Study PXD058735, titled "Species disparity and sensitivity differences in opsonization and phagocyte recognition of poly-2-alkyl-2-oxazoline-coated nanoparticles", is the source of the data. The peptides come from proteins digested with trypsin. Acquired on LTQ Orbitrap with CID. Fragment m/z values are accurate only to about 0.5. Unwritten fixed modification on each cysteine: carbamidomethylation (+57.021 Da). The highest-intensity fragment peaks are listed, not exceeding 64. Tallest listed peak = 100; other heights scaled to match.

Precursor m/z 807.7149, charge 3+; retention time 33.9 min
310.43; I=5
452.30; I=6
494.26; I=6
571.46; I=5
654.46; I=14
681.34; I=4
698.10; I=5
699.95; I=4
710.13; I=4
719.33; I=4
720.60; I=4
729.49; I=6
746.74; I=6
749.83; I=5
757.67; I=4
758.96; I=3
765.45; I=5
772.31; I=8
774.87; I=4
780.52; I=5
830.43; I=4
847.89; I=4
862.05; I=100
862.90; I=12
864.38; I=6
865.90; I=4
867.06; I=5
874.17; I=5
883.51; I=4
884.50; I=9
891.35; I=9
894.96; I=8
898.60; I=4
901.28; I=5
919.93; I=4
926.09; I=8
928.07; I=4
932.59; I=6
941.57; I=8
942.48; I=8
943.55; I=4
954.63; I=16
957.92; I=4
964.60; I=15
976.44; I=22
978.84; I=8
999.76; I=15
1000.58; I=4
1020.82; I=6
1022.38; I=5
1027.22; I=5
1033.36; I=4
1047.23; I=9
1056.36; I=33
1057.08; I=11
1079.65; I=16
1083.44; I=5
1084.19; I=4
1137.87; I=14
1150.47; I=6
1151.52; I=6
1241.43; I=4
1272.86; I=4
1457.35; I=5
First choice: AALTITGAQAEDEADYFCALYK
Certainty: high
Modifications: only the fixed ones
Error: +0.9 ppm
Share of listed intensity explained: 50%
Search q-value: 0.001
Order taken from the database: A1-I5, G7-A8, Q9-A10, D12-A14, Y16-F17, C18-L20
Peaks accounted for: y2 at 310.43 | y5 at 654.46 | y7 at 964.60 | y8 at 1079.65 | y11++ at 698.10 | y14++ at 862.05 | y16++ at 926.09 | y17++ at 976.44 | b6 at 571.46 | b10 at 898.60 | b15++ at 729.49 | b17++ at 884.50 | b20++ at 1056.36 | b21++ at 1137.87 | b19++ or a11 at 999.76